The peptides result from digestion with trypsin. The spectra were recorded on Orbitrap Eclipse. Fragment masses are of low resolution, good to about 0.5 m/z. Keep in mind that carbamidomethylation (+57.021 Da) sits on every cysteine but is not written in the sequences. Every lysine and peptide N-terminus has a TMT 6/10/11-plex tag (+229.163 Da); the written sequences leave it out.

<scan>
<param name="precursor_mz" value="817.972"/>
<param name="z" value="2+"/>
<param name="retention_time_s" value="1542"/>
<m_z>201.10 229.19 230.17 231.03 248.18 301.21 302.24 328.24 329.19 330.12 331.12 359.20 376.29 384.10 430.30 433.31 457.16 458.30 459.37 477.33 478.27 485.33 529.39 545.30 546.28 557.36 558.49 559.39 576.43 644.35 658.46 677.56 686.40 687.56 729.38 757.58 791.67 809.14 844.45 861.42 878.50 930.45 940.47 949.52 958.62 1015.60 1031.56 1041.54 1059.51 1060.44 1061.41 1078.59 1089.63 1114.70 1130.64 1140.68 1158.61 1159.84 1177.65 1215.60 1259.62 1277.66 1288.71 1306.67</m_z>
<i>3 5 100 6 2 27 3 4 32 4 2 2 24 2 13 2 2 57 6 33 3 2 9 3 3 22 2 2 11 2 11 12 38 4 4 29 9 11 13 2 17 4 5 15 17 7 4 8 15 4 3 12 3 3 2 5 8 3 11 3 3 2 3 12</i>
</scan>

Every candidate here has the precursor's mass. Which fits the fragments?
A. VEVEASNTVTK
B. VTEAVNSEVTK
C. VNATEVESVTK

VEVEASNTVTK, option A.

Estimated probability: 99%
Ion assignments: 301.21 [a1] | 329.19 [b1] | 359.20 [y1-NH3] | 376.29 [y1] | 430.30 [a2] | 458.30 [b2] | 477.33 [y2] | 478.27 [y2 13C] | 529.39 [a3] | 557.36 [b3] | 558.49 [b3 13C] | 576.43 [y3] | 658.46 [a4] | 677.56 [y4] | 686.40 [b4] | 687.56 [b4 13C] | 757.58 [b5] | 791.67 [y5] | 809.14 [p-H2O 2+] | 844.45 [b6] | 861.42 [y6-NH3] | 878.50 [y6] | 940.47 [b7-H2O] | 949.52 [y7] | 958.62 [b7] | 1031.56 [a8] | 1041.54 [b8-H2O] | 1059.51 [b8] | 1060.44 [b8 13C] | 1078.59 [y8] | 1130.64 [a9] | 1140.68 [b9-H2O] | 1158.61 [b9] | 1177.65 [y9] | 1259.62 [b10] | 1288.71 [y10-H2O] | 1306.67 [y10]